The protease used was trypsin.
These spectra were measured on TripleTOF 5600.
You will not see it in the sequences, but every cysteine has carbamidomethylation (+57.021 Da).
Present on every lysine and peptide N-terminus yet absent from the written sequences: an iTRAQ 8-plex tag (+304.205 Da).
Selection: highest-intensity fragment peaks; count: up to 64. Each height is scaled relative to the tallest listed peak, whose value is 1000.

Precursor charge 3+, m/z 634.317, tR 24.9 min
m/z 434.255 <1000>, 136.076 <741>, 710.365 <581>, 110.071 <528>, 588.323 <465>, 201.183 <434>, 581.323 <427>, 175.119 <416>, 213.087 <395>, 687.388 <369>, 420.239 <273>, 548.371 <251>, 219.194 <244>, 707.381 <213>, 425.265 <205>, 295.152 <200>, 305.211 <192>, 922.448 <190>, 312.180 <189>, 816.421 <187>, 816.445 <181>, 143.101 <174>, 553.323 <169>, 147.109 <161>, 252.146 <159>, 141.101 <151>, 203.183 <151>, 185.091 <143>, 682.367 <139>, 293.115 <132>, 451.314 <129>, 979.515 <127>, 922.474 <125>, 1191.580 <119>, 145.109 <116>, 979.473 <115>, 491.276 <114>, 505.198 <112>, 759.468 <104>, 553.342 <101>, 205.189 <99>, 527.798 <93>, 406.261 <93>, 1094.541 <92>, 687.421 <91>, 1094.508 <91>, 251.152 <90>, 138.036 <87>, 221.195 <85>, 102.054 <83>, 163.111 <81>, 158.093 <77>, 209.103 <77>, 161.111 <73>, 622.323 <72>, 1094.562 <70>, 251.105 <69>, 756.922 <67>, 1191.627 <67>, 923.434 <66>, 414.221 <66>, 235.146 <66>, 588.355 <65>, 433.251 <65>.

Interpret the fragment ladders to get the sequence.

Converting the precursor at m/z 634.317 (3+) to neutral mass gives 1899.929 Da.

y series, C-terminal residue first, counted from water plus a proton (19.018):
y1 175.119: +156.101 = R
y2 312.180: +137.061 = H
y3 425.265: +113.085 = L/I
y4 588.323: +163.058 = Y
y5 687.388: +99.065 = V
y6 816.445: +129.057 = E
y7 979.515: +163.070 = Y
y8 1094.541: +115.026 = D
y9 1191.580: +97.039 = P
MH+ exceeds the last y ion by 709.36, corresponding to an unread stretch

Series: b; read from: N-terminus; start: a proton (1.007):
b1 434.255: +433.248 = E with the terminal +304.21
b2 581.323: +147.068 = F
b3 710.365: +129.042 = E
b5 922.448: +212.083 = a gap that may be D + P (this step gives no order)

We match the spectrum to EFEPDYEVYLHR, calculated mass 1899.931 Da. Caveat: nothing in these steps tells L from I.

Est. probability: 99%
Annotation:
- 102.05: imm E
- 110.07: imm H
- 136.08: imm Y
- 158.09: y1-17
- 175.12: y1
- 185.09: int PD-28
- 213.09: int PD
- 251.15: int LH
- 293.12: int YE
- 295.15: y2-17
- 305.21: whole tag
- 312.18: y2
- 406.26: a1
- 425.27: y3
- 434.26: b1
- 553.32: a2
- 581.32: b2
- 588.32: y4
- 682.37: a3
- 687.39: y5
- 710.37: b3
- 816.45: y6
- 922.45: b5
- 979.52: y7
- 1094.54: y8
- 1191.58: y9